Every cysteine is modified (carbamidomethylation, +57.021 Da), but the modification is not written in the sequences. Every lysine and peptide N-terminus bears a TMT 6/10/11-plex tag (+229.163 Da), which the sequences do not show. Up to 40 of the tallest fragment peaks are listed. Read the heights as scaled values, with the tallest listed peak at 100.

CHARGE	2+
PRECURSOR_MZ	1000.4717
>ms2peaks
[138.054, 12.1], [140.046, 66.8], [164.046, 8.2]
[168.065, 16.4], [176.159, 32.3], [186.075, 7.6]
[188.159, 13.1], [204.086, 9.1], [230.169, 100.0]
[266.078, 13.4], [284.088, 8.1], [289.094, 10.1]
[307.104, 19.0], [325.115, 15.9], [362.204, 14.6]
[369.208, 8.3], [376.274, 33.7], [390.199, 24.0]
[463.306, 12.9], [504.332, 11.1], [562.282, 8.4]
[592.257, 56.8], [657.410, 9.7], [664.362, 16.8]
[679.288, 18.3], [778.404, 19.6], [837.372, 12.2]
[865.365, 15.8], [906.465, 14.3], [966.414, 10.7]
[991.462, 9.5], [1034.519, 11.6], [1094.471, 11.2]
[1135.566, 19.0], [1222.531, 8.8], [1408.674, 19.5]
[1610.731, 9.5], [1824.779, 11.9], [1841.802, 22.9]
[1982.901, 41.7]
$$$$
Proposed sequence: CSDSWTQQNCQK
Certainty: 99%
Mods: only the fixed ones
Elemental formula: C76[13C]8H132N22[15N]2O28S2
Calculated monoisotopic mass: 1998.9293 Da
Precursor error: -0.2 ppm
Share of listed intensity explained: 57%
Organism: Nematostella vectensis
Neutral mass: 1998.929 Da
Annotation:
| m/z | ion |
|---|---|
| 230.169 | tag ion |
| 289.094 | CQ internal |
| 362.204 | a1+ |
| 376.274 | y1+ |
| 390.199 | b1+ |
| 504.332 | y2+ |
| 592.257 | b3+ |
| 664.362 | y3+ |
| 679.288 | b4+ |
| 778.404 | y4+ |
| 837.372 | a5+ |
| 865.365 | b5+ |
| 906.465 | y5+ |
| 966.414 | b6+ |
| 991.462 | precursor-H2O++ |
| 1034.519 | y6+ |
| 1094.471 | b7+ |
| 1135.566 | y7+ |
| 1222.531 | b8+ |
| 1408.674 | y9+ |
| 1610.731 | y11+ |

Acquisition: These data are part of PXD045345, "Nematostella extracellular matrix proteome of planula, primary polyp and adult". Source organism: Nematostella vectensis. Conditions of this sample: material: decellularized mesoglea (extracellular matrix). Protease used: trypsin. Instrument | Q Exactive.